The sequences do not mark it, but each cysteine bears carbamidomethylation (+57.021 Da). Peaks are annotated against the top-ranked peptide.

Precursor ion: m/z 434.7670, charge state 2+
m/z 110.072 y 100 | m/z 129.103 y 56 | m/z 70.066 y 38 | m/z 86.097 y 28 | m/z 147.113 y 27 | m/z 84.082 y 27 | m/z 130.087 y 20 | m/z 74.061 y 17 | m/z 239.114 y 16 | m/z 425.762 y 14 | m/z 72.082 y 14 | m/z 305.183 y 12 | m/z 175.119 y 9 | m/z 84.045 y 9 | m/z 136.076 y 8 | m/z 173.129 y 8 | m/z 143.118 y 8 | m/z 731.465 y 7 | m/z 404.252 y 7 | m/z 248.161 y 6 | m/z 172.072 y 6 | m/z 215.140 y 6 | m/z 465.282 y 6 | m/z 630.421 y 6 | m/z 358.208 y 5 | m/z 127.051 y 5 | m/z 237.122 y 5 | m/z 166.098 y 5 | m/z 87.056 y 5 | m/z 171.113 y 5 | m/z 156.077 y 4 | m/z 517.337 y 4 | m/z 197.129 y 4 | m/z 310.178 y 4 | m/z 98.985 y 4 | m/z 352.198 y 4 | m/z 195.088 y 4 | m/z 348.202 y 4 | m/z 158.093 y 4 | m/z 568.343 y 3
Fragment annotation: 147.113 is y1 +K, 248.161 is y2 +T, 305.183 is y3 +G, 404.252 is y4 +V, 517.337 is y5 +L, 630.421 is y6 +I, 731.465 is y7 +T, 239.114 is b2 +HT, 352.198 is b3 +I, 465.282 is b4 +L, 129.103 is y1-H2O, 130.087 is y1-NH3, 425.762 is parent-H2O++, 197.129 is int(TI-H2O), 215.140 is int(TI), 72.082 is imm. V, 74.061 is imm. T, 84.082 is imm. K-NH3, 86.097 is imm. L/I, 110.072 is imm. H
Best candidate: HTILVGTK, firm
Elemental formula: C39H69N11O11 | Calculated monoisotopic mass: 867.5178 Da | Precursor error: +1.9 ppm | Matched intensity: 73% | Bond coverage: 7 of 7 | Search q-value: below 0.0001 | Order taken from the database: none

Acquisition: Peptides were generated by digestion with trypsin. Note that fragmentation was by HCD.